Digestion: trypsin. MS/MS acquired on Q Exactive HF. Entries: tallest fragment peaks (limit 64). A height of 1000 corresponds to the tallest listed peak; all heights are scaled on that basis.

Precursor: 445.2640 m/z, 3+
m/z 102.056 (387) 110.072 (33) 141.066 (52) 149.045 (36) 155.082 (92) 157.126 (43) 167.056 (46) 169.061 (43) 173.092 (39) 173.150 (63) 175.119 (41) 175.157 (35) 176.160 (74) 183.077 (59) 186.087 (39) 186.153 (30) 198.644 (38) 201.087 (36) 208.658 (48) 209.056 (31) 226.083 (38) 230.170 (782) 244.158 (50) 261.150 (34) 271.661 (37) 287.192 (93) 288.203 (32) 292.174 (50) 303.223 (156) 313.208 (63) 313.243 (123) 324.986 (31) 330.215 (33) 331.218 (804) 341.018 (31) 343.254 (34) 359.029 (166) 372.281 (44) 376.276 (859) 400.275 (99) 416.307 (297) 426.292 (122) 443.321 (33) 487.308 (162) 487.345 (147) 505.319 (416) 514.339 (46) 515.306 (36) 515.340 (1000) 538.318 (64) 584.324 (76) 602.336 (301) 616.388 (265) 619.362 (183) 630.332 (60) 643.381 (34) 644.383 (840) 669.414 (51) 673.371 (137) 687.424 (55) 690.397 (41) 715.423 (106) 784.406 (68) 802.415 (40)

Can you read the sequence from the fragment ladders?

The neutral mass calculated from the precursor m/z 445.2640 and charge 3+ is 1332.770 Da.

y series, read from the C-terminus, beginning at water plus a proton (19.018):
y1 376.276: +357.258 = K(+229.16)
y2 505.319: +129.043 = E
y3 619.362: +114.043 = N
y4 690.397: +71.035 = A
Difference between MH+ and the last y ion: 643.38 = a gap (residues unknown)

b ions: N-terminus first, starting mass one proton (1.007):
b1 331.218: +330.211 = T with the terminal +229.16
b3 515.340: +184.122 = maybe A + L/I; order not shown
b4 644.383: +129.043 = E
b5 715.423: +71.040 = A
Last b ion to whole peptide (MH+, less water): 600.34 = a gap (residues unknown)

Result: [TMT6plex]-T<gap 184.122>EANEK[TMT6plex], incomplete where a mass is shown.

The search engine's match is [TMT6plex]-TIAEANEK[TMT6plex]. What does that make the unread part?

184.122: IA, 184.121 by calculation
The peptide's calculated mass is 1332.765 Da.

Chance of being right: 99%
Peak annotations:
mz,ion
376.276,y1
505.319,y2
619.362,y3
690.397,y4
331.218,b1
515.340,b3
644.383,b4
715.423,b5
487.308,y2-H2O
244.158,y2-H2O^2
602.336,y3-NH3
673.371,y4-NH3
802.415,y5-NH3
426.292,b2-H2O
303.223,a1
416.307,a2
487.345,a3
616.388,a4
687.424,a5
173.092,internal AE-CO
183.077,internal AE-H2O
186.087,internal AN
201.087,internal AE
102.056,imm(E)
230.170,intact tag